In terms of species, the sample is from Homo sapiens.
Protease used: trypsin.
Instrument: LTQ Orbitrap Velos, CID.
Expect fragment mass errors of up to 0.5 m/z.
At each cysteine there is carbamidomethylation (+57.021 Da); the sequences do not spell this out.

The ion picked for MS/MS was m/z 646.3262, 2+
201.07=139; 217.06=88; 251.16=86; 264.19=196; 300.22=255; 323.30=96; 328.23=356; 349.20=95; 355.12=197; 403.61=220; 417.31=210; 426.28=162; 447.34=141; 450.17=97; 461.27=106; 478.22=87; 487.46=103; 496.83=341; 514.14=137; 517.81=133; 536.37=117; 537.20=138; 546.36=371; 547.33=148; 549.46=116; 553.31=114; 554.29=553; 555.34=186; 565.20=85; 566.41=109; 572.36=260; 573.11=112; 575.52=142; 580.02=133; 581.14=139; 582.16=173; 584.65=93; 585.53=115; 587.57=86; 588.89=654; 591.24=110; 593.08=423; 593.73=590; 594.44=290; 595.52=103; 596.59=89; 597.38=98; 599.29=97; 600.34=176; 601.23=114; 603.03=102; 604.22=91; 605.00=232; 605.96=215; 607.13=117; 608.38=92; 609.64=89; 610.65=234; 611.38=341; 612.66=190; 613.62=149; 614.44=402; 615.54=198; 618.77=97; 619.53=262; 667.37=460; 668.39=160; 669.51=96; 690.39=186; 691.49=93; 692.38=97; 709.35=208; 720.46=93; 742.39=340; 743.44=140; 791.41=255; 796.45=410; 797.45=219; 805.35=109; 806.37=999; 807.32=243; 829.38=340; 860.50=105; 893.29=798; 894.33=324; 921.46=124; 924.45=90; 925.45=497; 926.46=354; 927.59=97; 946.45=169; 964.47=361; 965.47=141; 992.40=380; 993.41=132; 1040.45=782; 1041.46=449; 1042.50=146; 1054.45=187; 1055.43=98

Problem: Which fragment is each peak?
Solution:
mz,ion
328.23,y2 +M[Oxidation]R[Label:13C(6)]
572.36,y4 +ED
709.35,y5 +H
806.37,y6 +P
893.29,y7 +S
992.40,y8 +V
496.83,y8(2+)
546.36,y9(2+) +V
201.07,b2 +SL
300.22,b3 +V
720.46,b7
964.47,b9 +ED
946.45,b9-18
807.32,y6+i
894.33,y7+i
965.47,b9+i
993.41,y8+i

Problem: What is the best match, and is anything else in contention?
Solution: SLVVSPHEDM[Oxidation]R[Label:13C(6)] - 99%

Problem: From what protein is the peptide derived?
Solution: Serine/threonine-protein kinase mTOR (MTOR, P42345), residues 1641 to 1651.

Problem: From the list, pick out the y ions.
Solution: y2, y4, y5, y6, y7, y8 and y9.